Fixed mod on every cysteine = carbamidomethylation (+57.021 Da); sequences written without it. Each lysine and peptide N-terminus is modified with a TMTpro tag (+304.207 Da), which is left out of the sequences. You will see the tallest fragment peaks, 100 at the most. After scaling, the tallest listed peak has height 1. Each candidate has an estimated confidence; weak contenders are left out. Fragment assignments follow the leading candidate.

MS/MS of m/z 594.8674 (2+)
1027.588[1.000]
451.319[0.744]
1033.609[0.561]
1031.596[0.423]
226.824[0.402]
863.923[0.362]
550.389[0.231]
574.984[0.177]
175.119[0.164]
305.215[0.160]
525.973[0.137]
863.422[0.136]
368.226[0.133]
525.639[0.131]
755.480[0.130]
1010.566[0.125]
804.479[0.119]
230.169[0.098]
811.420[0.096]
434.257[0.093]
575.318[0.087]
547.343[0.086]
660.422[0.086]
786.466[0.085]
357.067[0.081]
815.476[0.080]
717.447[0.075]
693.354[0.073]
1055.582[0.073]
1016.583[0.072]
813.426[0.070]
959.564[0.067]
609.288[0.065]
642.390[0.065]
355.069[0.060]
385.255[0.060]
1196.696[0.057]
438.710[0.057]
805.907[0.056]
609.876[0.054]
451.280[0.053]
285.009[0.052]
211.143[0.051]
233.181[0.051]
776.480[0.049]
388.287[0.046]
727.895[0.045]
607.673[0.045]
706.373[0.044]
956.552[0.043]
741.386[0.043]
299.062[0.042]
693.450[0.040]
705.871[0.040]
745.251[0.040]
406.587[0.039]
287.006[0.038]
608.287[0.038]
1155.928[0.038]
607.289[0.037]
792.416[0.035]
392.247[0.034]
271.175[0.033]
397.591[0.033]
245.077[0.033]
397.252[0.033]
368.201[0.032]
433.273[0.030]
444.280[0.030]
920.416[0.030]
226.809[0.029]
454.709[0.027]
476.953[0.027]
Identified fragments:
y1: 175.119
y3: 385.255
y6: 642.390
y7: 755.480
b1: 434.257
b2: 547.343
b3: 660.422
b4: 717.447
b5: 804.479
y2-NH3: 271.175
y3-NH3: 368.226
b5-H2O: 786.466
a5: 776.480
intact tag: 305.215
Peptide candidates:
  ELLGSPLR (0.90)
Calculated monoisotopic mass: 1187.7199 Da
Intensity explained: 16%
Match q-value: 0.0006
Precursor neutral mass: 1187.720 Da

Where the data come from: Proteins were subjected to digestion with trypsin. Spectra were acquired on Orbitrap Fusion Lumos.